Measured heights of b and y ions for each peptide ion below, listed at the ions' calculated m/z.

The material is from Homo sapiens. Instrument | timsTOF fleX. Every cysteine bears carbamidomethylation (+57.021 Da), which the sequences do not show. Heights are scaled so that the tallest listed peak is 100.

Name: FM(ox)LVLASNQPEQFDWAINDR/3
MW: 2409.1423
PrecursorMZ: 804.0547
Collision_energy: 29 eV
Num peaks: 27
290.146 80 y2
404.189 50 y3
408.195 71 b3
507.264 44 b4
517.273 27 y4
518.746 74 y8++
588.310 87 y5
620.348 60 b5
691.385 100 b6
695.823 94 y11++
759.852 93 y12++
774.389 28 y6
778.417 70 b7
816.874 74 y13++
860.390 61 y14++
889.416 78 y7
892.460 11 b8
895.908 78 y15++
952.450 64 y16++
1020.518 59 b9
1036.485 22 y8
1164.543 25 y9
1246.614 31 b11
1374.672 29 b12
1390.639 9 y11
1521.741 9 b13
1636.768 44 b14

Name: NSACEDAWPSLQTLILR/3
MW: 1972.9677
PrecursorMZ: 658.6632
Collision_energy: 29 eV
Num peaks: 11
372.242 85 y6++
514.371 45 y4
520.827 100 y9++
615.419 54 y5
677.220 22 b6
743.477 40 y6
748.257 77 b7
856.561 72 y7
934.336 22 b8
943.594 53 y8
1040.646 77 y9

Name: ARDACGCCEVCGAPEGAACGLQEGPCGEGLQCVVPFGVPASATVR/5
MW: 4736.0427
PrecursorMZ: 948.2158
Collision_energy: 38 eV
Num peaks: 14
446.272 65 y4
533.304 50 y5
551.306 63 y11++
574.240 44 b5
670.236 88 b11++
698.747 79 b12++
701.394 64 y7
734.265 67 b13++
857.484 9 y9
1101.605 45 y11
1111.929 67 b21++
1129.556 100 y22++
1179.434 36 b10
1467.523 45 b13

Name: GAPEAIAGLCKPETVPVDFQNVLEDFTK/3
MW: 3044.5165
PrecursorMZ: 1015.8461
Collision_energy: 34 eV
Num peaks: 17
539.282 51 b6
610.320 35 b7
747.885 76 b15++
752.383 45 y6
776.388 65 y13++
780.425 100 b9
825.922 74 y14++
851.451 60 y7
965.494 66 y8
1053.541 34 y18++
1068.551 45 b11
1254.128 91 y22++
1310.670 38 y23++
1346.189 45 y24++
1494.755 46 y27++
1494.762 13 b15
1551.769 25 y13

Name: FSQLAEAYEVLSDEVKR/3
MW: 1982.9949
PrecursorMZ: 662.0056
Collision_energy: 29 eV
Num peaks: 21
473.272 32 y8++
476.250 53 b4
537.793 60 y9++
547.287 46 b5
619.325 87 y10++
646.352 35 y5
654.843 28 y11++
676.330 30 b6
719.365 84 y12++
733.384 65 y6
747.367 26 b7
754.883 69 y13++
811.425 100 y14++
846.468 34 y7
875.455 11 y15++
910.430 33 b8
918.971 61 y16++
945.536 44 y8
1039.473 37 b9
1074.579 68 y9
1237.642 72 y10

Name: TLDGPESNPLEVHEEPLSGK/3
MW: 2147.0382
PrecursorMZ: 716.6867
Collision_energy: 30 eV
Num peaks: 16
215.139 60 b2
387.187 60 b4
484.240 52 b5
613.283 78 b6
630.346 38 y6
667.851 52 y12++
695.336 52 b13++
724.873 59 y13++
759.388 82 y7
768.389 23 y14++
832.910 38 y15++
881.436 100 y16++
909.947 19 y17++
967.461 67 y18++
995.516 72 y9
1024.495 32 b10

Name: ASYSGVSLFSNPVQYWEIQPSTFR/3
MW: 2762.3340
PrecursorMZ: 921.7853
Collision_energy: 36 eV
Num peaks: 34
322.187 26 y2
423.235 27 y3
424.735 24 y7++
466.193 22 b5
489.256 36 y8++
510.267 41 y4
565.262 54 b6
582.296 17 y9++
607.320 100 y5
652.294 18 b7
663.828 26 y10++
727.857 31 y11++
735.378 72 y6
765.378 27 b8
825.917 29 y13++
848.462 57 y7
882.939 22 y14++
912.446 25 b9
926.455 28 y15++
977.505 40 y8
999.478 21 b10
999.989 71 y16++
1056.531 33 y17++
1100.047 23 y18++
1113.521 41 b11
1163.584 22 y9
1178.092 28 y20++
1210.574 23 b12
1221.608 18 y21++
1309.642 4 b13
1326.648 22 y10
1437.701 27 b14
1454.706 25 y11
1600.764 12 b15

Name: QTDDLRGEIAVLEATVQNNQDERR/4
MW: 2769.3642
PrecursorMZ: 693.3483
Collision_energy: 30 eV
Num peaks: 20
460.167 50 b4
466.221 83 y7++
514.754 58 b9++
530.250 51 y8++
550.273 43 b10++
579.784 58 y9++
599.807 84 b11++
630.308 60 y10++
665.827 12 y11++
703.348 42 y5
730.348 70 y12++
786.890 68 y13++
817.391 34 y6
836.424 100 y14++
871.943 96 y15++
915.417 58 b8
1028.501 50 b9
1099.538 10 b10
1198.606 45 b11
1459.688 8 y12

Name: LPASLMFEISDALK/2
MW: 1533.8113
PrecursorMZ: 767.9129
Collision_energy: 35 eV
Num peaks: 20
282.181 29 b3
331.234 15 y3
369.213 39 b4
482.297 100 b5
533.293 34 y5
613.338 25 b6
646.377 18 y6
760.406 43 b7
775.420 46 y7
889.449 66 b8
922.488 45 y8
1002.533 32 b9
1053.529 64 y9
1089.565 30 b10
1166.613 34 y10
1204.592 40 b11
1253.645 8 y11
1275.629 23 b12
1324.682 9 y12
1421.734 54 y13

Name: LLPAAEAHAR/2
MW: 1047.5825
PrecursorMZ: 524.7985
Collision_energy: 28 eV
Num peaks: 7
383.215 3 y3
454.252 23 y4
583.295 25 y5
654.332 24 y6
725.369 31 y7
822.422 100 y8
935.506 3 y9

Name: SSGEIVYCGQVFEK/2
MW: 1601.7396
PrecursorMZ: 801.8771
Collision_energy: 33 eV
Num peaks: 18
361.135 44 b4
423.224 41 y3
474.219 54 b5
522.292 57 y4
573.288 90 b6
650.351 15 y5
707.372 54 y6
736.351 65 b7
867.403 82 y7
896.382 38 b8
953.403 35 b9
1030.466 100 y8
1081.462 17 b10
1129.535 32 y9
1180.530 6 b11
1242.619 35 y10
1371.661 5 y11
1428.683 18 y12

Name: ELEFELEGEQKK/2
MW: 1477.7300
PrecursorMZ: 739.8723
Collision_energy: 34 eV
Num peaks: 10
372.177 81 b3
519.245 26 b4
532.309 38 y4
589.330 58 y5
648.288 100 b5
718.373 63 y6
831.457 69 y7
960.500 43 y8
1107.568 96 y9
1236.611 41 y10

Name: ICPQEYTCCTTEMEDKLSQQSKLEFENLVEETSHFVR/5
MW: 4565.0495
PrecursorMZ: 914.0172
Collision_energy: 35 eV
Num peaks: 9
274.122 37 b2
421.256 78 y3
499.233 40 b4
552.278 100 y9++
628.276 44 b5
746.394 19 y6
1004.480 39 y8
1103.548 30 y9
1330.675 42 y11